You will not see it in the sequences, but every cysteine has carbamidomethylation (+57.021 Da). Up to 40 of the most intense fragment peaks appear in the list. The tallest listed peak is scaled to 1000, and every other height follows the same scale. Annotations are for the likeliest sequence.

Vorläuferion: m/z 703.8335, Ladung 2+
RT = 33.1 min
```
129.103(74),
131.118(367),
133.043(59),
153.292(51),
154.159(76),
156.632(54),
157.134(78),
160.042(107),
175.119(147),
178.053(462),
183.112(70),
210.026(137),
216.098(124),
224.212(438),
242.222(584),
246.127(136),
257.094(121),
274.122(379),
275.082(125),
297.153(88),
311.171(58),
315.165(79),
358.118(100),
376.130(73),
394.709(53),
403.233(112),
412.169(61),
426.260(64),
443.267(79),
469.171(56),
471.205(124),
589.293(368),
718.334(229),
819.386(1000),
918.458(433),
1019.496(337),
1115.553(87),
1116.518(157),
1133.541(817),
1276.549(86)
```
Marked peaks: y1 (175.119), y3 (403.233), y5 (589.293), y6 (718.334), y7 (819.386), y8 (918.458), y9 (1019.496), y10 (1133.541), b2 (274.122), y10-NH3 (1116.518), y11-NH3 (1276.549), b4-H2O (471.205), a2 (246.127), int. NT (216.098), int. CN (275.082), int. NTV-H2O (297.153), int. NTV (315.165), int. CNT-H2O (358.118), int. CNT (376.130), immonium C(cam) (133.043)
Suggested sequence: LCNTVTEGEVER (near certain)
Formula: C56H95N17O23S; Precursor mass error: +1.2 ppm; Matched intensity: 62%; Backbone bonds with an ion: 8 of 11; Observed mass: 1405.652 Da

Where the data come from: Digestion was done with trypsin. Fragmentation by HCD; spectra measured on Q Exactive.